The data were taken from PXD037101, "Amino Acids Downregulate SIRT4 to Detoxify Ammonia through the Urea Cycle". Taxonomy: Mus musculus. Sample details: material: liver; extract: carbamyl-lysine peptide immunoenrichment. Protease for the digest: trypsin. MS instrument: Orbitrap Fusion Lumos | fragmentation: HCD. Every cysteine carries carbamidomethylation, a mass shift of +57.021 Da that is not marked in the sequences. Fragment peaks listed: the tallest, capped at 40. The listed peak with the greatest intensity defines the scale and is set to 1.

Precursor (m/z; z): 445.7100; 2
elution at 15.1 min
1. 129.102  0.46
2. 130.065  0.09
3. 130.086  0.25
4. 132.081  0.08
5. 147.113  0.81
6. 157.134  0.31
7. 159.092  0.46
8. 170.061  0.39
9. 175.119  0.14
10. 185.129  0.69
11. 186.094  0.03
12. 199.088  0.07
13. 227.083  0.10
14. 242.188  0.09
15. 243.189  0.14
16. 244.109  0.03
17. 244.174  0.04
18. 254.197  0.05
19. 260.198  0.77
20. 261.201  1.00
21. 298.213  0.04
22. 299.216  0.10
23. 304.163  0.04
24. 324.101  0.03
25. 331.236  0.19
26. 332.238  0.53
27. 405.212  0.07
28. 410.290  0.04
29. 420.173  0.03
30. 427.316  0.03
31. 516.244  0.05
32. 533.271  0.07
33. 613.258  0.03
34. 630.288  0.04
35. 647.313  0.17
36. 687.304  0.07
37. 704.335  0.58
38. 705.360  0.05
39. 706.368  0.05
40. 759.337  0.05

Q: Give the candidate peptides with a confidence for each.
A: WGNQTER
Match confidence: 0.99

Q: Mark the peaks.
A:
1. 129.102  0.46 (?)
2. 130.065  0.09 (?)
3. 130.086  0.25 (?)
4. 132.081  0.08 (?)
5. 147.113  0.81 (?)
6. 157.134  0.31 (?)
7. 159.092  0.46 (Imm-W)
8. 170.061  0.39 (?)
9. 175.119  0.14 (y1)
10. 185.129  0.69 (?)
11. 186.094  0.03 (?)
12. 199.088  0.07 (?)
13. 227.083  0.10 (?)
14. 242.188  0.09 (?)
15. 243.189  0.14 (?)
16. 244.109  0.03 (b2)
17. 244.174  0.04 (?)
18. 254.197  0.05 (?)
19. 260.198  0.77 (?)
20. 261.201  1.00 (?)
21. 298.213  0.04 (?)
22. 299.216  0.10 (?)
23. 304.163  0.04 (y2)
24. 324.101  0.03 (?)
25. 331.236  0.19 (?)
26. 332.238  0.53 (?)
27. 405.212  0.07 (y3)
28. 410.290  0.04 (?)
29. 420.173  0.03 (?)
30. 427.316  0.03 (?)
31. 516.244  0.05 (y4-NH3)
32. 533.271  0.07 (y4)
33. 613.258  0.03 (?)
34. 630.288  0.04 (y5-NH3)
35. 647.313  0.17 (y5)
36. 687.304  0.07 (y6-NH3)
37. 704.335  0.58 (y6)
38. 705.360  0.05 (?)
39. 706.368  0.05 (?)
40. 759.337  0.05 (?)

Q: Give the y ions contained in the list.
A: y1, y2, y3, y4, y5 and y6.